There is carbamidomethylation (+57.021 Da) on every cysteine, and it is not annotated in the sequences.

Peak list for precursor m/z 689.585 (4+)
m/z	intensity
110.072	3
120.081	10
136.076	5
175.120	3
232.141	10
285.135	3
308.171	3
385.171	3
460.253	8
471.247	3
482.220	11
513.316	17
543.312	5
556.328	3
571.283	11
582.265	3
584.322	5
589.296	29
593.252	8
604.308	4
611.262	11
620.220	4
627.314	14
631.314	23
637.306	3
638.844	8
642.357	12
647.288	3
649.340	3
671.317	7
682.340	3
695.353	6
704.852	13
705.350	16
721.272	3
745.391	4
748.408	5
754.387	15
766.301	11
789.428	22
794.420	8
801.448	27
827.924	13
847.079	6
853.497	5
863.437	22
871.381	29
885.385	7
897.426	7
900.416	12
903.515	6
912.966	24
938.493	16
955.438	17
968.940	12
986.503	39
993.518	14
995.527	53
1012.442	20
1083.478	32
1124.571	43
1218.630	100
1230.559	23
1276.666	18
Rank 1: ESDVDTHFVAFVFHEGHLVELDGR - secure
Modifications: none
Intensity explained: 57%
Bonds covered: 16 of 23
Protein: ubiquitinyl hydrolase 1 (BN1205_049450, B9Q0S6)
Position in protein: 183-206
Order not shown by the fragments: E1-S2, D3-H7, L18-V19, L21-D22
Explained peaks:
- y9, 995.527
- y10, 1124.571
- y17++, 986.503
- b10-H2O, 1083.478
- y5, 589.296
- y7, 801.448
- y16++, 912.966
- b11-H2O, 1230.559
- y11++, 631.314
- y15++, 863.437
- b9-H2O, 1012.442
- y8, 938.493
- y12++ 13C, 705.350
- y13++, 754.387
- y12++, 704.852
- y14++, 827.924
- b16-H2O++, 900.416
- b17-H2O++, 968.940
- b7-H2O, 766.301
- y5-H2O, 571.283
- imm(F), 120.081
- y2, 232.141
- y4, 460.253
- y22+++, 847.079
- y13-H2O++, 745.391
- int(GHL), 308.171
- y1, 175.120
- int(HF), 285.135
- imm(H), 110.072

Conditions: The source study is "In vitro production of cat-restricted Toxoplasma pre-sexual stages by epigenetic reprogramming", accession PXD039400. Species listed for the study: Homo sapiens and Toxoplasma gondii RH. Sample conditions: strain: RH AP2XII-1 mAID / AP2XI-2 mAID; material: infected human foreskin fibroblast cells; genotype: AP2XII-1 and AP2XI-2 conditional double knockdown (auxin-inducible degron); treatment: indole-3-acetic acid (AP2 depletion); time: 48 h; medium: DMEM with 10% fetal bovine serum. enzyme=trypsin. Instrument of acquisition: Q Exactive HF.